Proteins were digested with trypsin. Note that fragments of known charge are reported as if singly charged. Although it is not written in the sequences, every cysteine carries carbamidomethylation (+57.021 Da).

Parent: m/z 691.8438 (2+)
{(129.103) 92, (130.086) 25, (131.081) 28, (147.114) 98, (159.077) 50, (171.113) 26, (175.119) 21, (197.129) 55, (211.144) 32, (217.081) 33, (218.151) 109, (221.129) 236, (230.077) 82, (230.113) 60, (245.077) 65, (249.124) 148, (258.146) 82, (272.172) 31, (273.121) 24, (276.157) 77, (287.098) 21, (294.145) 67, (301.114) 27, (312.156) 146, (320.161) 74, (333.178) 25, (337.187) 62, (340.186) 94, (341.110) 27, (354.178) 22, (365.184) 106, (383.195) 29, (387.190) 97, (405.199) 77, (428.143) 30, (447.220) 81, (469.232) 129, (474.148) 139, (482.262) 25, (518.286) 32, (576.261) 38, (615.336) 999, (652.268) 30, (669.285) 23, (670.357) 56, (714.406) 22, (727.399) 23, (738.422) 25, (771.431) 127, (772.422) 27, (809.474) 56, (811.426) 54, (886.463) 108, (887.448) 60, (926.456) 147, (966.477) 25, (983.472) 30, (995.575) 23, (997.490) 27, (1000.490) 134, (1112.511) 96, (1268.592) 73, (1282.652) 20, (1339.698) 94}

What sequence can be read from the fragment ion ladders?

For the precursor at m/z 691.8438 in charge state 2+, the neutral mass is 1381.673 Da.

From the C-terminus, the y series, with water plus one proton (19.018) as its origin:
y1 147.114: +128.096 = K
y2 276.157: +129.043 = E
y3 405.199: +129.042 = E
y4 518.286: +113.087 = L/I
y5 615.336: +97.050 = P
y6 714.406: +99.070 = V
y7 771.431: +57.025 = G
y8 886.463: +115.032 = D
y9 1000.490: +114.027 = N
Between the last y ion and the whole peptide (MH+): 382.19 = an unresolved gap

From a start of one proton (1.007), the b ions read from the N-terminal end:
b 312.156: +311.149 = an unresolved gap
b 383.195: +71.039 = A
b 669.285: +286.090 = an unresolved gap

That gives [311.149]ANDGVPLEEK; these steps do not settle the rest. L stands for leucine or isoleucine, which have the same mass.

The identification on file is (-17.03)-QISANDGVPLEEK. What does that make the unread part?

(-17.03)-QIS weighs 311.148, for the gap of 311.149.
The whole peptide comes to 1381.673 Da, against 1381.673 measured.

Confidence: almost certain
Annotation: 615.336 y5+, 312.156 b3+, 1000.490 y9+, 469.232 int. PLEE, 771.431 y7+, 886.463 y8+, 365.184 b4-H2O+, 147.114 y1+, 387.190 y3-H2O+, 340.186 int. PLE, 129.103 y1-H2O+, 258.146 y2-H2O+, 230.077 int. ND, 405.199 y3+, 276.157 y2+, 294.145 b3-H2O+, 197.129 a2+, 159.077 int. SA, 518.286 y4+, 211.144 int. PL, 983.472 y9-NH3+, 652.268 b7-NH3+, 383.195 b4+, 131.081 int. SA-CO, 301.114 int. AND, 130.086 y1-NH3+, 273.121 int. SAN, 669.285 b7+, 714.406 y6+, 287.098 int. NDG